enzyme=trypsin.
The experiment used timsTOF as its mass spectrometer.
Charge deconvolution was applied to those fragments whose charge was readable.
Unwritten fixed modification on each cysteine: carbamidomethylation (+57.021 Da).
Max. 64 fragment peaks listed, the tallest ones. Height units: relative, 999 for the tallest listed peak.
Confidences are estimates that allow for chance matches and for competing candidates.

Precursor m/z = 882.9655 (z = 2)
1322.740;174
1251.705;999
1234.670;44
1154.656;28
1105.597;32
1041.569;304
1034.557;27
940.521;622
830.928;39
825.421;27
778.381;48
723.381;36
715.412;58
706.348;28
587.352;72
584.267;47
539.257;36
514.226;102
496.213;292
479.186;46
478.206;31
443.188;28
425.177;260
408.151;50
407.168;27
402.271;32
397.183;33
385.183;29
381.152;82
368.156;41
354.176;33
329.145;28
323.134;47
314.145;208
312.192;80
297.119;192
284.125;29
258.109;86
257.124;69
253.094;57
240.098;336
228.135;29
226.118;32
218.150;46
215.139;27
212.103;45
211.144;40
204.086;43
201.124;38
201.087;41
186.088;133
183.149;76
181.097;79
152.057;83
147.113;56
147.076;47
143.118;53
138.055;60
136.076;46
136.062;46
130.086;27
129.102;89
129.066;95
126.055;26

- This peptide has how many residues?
  It contains 17 residues.

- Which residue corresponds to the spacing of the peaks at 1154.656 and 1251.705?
  Measured gap 97.049 versus residue mass 97.053: a match to proline (P).

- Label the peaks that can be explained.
  147.113 y(1) +K
218.150 y(2) +A
402.271 y(4) +AL
587.352 y(6) +GQ
715.412 y(7) +Q
940.521 y(9) +PQ
1041.569 y(10) +T
1154.656 y(11) +I
1251.705 y(12) +P
1322.740 y(13) +A
258.109 b(2) +EQ
443.188 b(4) +GQ
514.226 b(5) +A
129.102 y(1)-H2O
130.086 y(1)-NH3
201.124 y(2)-NH3
1234.670 y(12)-NH3
240.098 b(2)-H2O
297.119 b(3)-H2O
425.177 b(4)-H2O
496.213 b(5)-H2O
706.348 b(7)-H2O
183.149 int(PI-CO)
186.088 int(QG)
211.144 int(PI)
215.139 int(IT)
226.118 int(PQ)
257.124 int(QQ)
312.192 int(PIT)
314.145 int(QGQ)
354.176 int(PQQ)
385.183 int(QGQA)
539.257 int(PQQGQ)

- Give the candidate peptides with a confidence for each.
  EQGQAPITPQQGQALAK (near certain)

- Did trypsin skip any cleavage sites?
  None.

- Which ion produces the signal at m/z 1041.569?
  That peak, m/z 1041.569, is y(10): the last 10 residues (TPQQGQALAK), charge 1+.

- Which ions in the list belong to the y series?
  y1, y2, y4, y6, y7, y9, y10, y11, y12 and y13.

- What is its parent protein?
  Rho-related GTP-binding protein RhoG (Rhog, P84096), residues 131 to 147.